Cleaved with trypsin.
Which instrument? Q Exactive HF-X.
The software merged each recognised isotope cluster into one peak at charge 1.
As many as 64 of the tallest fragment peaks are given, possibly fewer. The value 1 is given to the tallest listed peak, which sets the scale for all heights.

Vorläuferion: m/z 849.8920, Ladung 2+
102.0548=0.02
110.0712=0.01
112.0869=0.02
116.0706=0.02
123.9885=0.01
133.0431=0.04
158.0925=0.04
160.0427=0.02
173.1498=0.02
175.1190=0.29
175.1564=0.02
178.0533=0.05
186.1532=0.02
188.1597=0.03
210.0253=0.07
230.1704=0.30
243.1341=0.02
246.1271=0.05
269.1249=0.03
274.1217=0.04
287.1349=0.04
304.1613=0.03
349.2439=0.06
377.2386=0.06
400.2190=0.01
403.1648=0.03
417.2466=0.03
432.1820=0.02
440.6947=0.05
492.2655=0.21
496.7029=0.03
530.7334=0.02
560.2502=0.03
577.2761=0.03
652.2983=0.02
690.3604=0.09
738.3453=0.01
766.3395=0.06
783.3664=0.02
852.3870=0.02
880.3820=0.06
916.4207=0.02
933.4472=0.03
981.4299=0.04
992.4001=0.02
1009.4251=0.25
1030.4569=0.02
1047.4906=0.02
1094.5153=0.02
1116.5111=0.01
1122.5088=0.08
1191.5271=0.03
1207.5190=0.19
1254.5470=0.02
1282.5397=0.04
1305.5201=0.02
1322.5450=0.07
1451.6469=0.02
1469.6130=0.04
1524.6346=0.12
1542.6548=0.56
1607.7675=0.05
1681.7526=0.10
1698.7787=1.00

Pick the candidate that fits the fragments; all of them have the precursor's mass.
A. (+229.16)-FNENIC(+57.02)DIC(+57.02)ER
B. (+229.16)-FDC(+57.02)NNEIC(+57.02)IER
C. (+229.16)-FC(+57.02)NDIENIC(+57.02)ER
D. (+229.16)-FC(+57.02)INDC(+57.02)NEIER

(+229.16)-FDC(+57.02)NNEIC(+57.02)IER, option B.

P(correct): 0.99
Peak assignments: 175.1190 y1, 304.1613 y2, 417.2466 y3, 577.2761 y4, 690.3604 y5, 933.4472 y7, 1047.4906 y8, 1207.5190 y9, 1322.5450 y10, 377.2386 b1, 492.2655 b2, 652.2983 b3, 766.3395 b4, 880.3820 b5, 1009.4251 b6, 1122.5088 b7, 1282.5397 b8, 158.0925 y1-NH3, 287.1349 y2-NH3, 400.2190 y3-NH3, 560.2502 y4-NH3, 916.4207 y7-NH3, 1030.4569 y8-NH3, 1305.5201 y10-NH3, 992.4001 b6-NH3, 349.2439 a1, 738.3453 a4, 852.3870 a5, 981.4299 a6, 1094.5153 a7, 1254.5470 a8, 1698.7787 precursor, 403.1648 int. EIC(+57.02), 102.0548 E immonium, 112.0869 R-NH3 immonium, 133.0431 C(cam) immonium, 230.1704 intact tag